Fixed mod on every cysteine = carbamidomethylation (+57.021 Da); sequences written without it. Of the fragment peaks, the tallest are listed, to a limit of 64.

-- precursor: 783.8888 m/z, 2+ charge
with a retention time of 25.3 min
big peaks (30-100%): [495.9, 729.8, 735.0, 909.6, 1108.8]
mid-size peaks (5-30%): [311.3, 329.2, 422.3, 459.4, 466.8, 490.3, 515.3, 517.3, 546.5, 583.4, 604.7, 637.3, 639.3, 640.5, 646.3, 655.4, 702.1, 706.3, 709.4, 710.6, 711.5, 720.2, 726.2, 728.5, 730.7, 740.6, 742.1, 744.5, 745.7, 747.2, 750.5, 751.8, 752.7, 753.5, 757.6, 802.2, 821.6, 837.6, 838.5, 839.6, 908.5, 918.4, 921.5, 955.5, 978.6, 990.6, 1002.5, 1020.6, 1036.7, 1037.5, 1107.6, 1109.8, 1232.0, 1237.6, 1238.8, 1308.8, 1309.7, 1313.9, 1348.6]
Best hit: EKAEAQAQ(+0.98)YSAAVAK picked at isotope +1 (likely, 80%); or EKAEAQ(+0.98)AQYSAAVAK picked at isotope +1 (long shot, 10%)
Explained peaks (best match): 459.4 [y5], 546.5 [y6], 709.4 [y7], 838.5 [y8], 909.6 [y9], 1037.5 [y10], 1108.8 [y11], 1237.6 [y12], 1308.8 [y13], 329.2 [b3], 728.5 [b7], 1020.6 [b9], 1107.6 [b10], 1348.6 [b13], 311.3 [b3-H2O], 639.3 [b6-H2O], 711.5 [b7-NH3], 1002.5 [b9-H2O], 1109.8 [y11 13C], 1309.7 [y13 13C]

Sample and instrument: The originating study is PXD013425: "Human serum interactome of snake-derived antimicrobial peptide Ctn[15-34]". Taxon: Homo sapiens. Protein digestion was performed with trypsin. Peptides were fragmented with CID and the spectra were recorded on LTQ Orbitrap Velos. MS2 resolution: low (0.5 m/z tolerance).